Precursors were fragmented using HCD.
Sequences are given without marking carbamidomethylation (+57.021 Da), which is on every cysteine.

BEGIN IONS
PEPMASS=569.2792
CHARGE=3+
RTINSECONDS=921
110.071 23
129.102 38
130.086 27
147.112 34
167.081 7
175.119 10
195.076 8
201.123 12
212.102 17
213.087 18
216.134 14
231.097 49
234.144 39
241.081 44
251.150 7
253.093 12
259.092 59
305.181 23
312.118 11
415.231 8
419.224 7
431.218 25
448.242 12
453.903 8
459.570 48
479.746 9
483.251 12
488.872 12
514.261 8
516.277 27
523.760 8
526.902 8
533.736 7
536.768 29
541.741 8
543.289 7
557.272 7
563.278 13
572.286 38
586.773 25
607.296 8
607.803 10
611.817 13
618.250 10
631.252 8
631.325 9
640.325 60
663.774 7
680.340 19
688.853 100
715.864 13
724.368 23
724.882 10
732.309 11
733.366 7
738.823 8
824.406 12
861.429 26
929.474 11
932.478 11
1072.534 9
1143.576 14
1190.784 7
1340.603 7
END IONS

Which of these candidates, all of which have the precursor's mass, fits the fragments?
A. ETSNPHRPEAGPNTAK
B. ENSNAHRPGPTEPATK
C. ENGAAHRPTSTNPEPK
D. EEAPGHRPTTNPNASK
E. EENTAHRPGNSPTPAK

D, namely EEAPGHRPTTNPNASK.

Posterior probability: 99%
Fragment annotation:
y(1) +K: 147.11
y(2) +S: 234.14
y(3) +A: 305.18
y(4) +N: 419.22
y(5) +P: 516.28
y(9): 929.47
y(10)++ +R: 543.29
y(11)++ +H: 611.82
y(12)++ +G: 640.33
y(13)++ +P: 688.85
y(13)+++: 459.57
y(14)++ +A: 724.37
y(14)+++: 483.25
b(2) +EE: 259.09
y(1)-H2O: 129.10
y(1)-NH3: 130.09
y(2)-H2O: 216.13
y(12)-H2O++: 631.33
y(13)-NH3++: 680.34
y(14)-NH3++: 715.86
b(2)-H2O: 241.08
b(3)-H2O: 312.12
b(11)-H2O++: 586.77
a(2): 231.10
p-H2O+++: 563.28
internal NP: 212.10
internal PGHR: 448.24
immonium H: 110.07